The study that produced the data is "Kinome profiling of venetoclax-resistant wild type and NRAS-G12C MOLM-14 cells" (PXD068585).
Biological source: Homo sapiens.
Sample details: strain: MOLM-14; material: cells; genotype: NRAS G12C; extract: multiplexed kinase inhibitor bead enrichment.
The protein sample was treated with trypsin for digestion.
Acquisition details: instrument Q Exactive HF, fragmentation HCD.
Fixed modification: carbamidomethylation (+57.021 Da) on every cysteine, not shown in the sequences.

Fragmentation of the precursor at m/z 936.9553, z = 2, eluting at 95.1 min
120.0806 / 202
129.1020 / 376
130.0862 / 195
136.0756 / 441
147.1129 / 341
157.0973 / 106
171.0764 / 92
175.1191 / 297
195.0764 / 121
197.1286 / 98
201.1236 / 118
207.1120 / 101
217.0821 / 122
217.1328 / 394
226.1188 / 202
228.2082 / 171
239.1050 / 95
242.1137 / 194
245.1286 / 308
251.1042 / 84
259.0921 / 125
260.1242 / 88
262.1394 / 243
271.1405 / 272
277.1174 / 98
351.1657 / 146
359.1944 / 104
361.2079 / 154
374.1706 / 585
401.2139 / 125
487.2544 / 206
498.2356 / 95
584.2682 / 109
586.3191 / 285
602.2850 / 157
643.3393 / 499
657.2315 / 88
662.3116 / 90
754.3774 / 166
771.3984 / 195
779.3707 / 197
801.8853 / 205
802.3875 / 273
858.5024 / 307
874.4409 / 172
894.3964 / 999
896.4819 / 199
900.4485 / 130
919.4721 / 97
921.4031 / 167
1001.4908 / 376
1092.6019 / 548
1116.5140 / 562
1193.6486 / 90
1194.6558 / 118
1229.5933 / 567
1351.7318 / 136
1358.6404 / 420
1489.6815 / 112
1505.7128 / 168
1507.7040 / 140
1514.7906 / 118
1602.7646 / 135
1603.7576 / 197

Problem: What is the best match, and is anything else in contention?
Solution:
1. VGNPFELDTQ[Deamidated]QGPQVDK [0.98]

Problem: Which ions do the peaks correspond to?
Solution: 120.0806 Imm-F, 129.1020 a2, 130.0862 y1-NH3, 147.1129 y1, 157.0973 b2, 217.0821 int DT, 217.1328 int PF-CO, 226.1188 int PQ, 245.1286 int PF, 262.1394 y2, 271.1405 b3, 277.1174 int FE, 351.1657 b4-NH3, 361.2079 y3, 374.1706 int PFE, 487.2544 int PFEL, 498.2356 b5-NH3, 586.3191 y5, 602.2850 int PFELD, 643.3393 y6, 754.3774 y7-NH3, 771.3984 y7, 801.8853 y14^2, 802.3875 y14^2 iso1, 900.4485 y8, 1001.4908 y9, 1116.5140 y10, 1229.5933 y11, 1358.6404 y12, 1505.7128 y13, 1602.7646 y14, 1603.7576 y14 iso1